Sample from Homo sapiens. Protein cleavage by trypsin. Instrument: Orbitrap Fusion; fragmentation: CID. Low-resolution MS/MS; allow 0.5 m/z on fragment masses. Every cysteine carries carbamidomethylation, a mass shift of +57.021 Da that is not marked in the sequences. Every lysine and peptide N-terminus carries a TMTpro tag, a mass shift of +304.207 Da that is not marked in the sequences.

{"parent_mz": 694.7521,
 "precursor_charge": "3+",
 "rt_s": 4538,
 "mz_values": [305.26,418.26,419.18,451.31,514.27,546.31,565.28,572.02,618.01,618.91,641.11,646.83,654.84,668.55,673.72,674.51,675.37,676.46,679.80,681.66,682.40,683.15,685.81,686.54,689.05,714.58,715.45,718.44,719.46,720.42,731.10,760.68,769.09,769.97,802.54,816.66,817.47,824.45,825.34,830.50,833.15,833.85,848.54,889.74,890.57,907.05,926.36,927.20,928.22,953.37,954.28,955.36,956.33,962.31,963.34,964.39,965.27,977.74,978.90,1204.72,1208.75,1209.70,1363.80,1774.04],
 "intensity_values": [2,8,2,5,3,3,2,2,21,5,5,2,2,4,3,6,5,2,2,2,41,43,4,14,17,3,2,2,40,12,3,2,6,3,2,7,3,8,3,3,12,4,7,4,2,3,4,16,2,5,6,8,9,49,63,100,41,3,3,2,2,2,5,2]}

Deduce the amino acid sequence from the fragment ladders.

With m/z 694.7521 and charge 3+, the precursor has a neutral mass of 2081.234 Da.

y series, read from the C-terminus, starting from water plus a proton (19.018):
y1 451.31: +432.29 = K(+304.21)
y2 565.28: +113.97 = N
y4 719.46: +154.18 = maybe G + P; order not shown
y5 848.54: +129.08 = E
From the last y ion up to MH+: 1233.70 = residues left unassigned

Starting from a proton (1.007), the b series reads from the N-terminus:
b1 418.26: +417.25 = L/I with the terminal +304.21
b2 546.31: +128.05 = Q
b ion 674.51: +128.20 = maybe Q, or A + G; order not shown
b ion 802.54: +128.03 = Q
b ion 1363.80: +561.26 = maybe E + K(+304.21); order not shown

Between the cleavages of b 802.54 and y 848.54, by the precursor mass: 432.17 = K(+304.21)

Putting the steps together: LQ(128.20 Da)QKE(154.18 Da)NK. This is not a full sequence. Any L could be I.

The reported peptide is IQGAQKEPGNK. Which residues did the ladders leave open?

GA accounts for the 128.20 gap (calc. 128.059).
PG accounts for the 154.18 gap (calc. 154.074).
Calculated mass 2081.241 Da; observed 2081.234 Da.

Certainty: very strong, 99%
Annotation:
682.40: b(7)(2+)
719.46: y(4)
618.01: b(6)(2+)
689.05: precursor-H2O(3+)
720.42: y(4) iso1
833.15: y(10)(2+)
418.26: b(1)
824.45: y(10)-NH3(2+) or y(10)-H2O(2+)
816.66: b(10)(2+)
848.54: y(5)
769.09: y(9)(2+)
674.51: b(4)
1363.80: b(7)
641.11: y(6)(2+)
451.31: y(1)
546.31: b(2)
830.50: y(5)-H2O
731.10: b(8)(2+)
802.54: b(5)
565.28: y(2)
419.18: b(1) iso1